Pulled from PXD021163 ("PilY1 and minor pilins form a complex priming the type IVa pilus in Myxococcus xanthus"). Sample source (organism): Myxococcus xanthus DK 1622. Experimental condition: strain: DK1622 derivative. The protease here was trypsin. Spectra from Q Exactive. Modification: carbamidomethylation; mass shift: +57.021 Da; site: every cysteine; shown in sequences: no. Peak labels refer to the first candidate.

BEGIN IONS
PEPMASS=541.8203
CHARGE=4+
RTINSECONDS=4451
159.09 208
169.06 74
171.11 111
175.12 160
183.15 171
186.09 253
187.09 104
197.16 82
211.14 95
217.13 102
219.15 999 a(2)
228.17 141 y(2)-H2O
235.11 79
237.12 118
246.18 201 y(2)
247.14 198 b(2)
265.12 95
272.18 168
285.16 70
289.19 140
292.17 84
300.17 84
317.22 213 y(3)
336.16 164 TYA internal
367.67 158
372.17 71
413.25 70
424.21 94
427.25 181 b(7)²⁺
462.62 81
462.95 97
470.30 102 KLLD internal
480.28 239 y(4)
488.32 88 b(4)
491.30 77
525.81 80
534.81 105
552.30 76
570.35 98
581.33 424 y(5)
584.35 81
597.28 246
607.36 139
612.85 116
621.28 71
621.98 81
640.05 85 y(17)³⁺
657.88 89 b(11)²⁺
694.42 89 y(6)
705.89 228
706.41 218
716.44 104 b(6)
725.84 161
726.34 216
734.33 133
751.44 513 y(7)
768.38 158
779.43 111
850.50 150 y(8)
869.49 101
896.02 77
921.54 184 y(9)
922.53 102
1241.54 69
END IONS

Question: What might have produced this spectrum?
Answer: FVKLLDHVYKAVGLTYAVK
Certainty: secure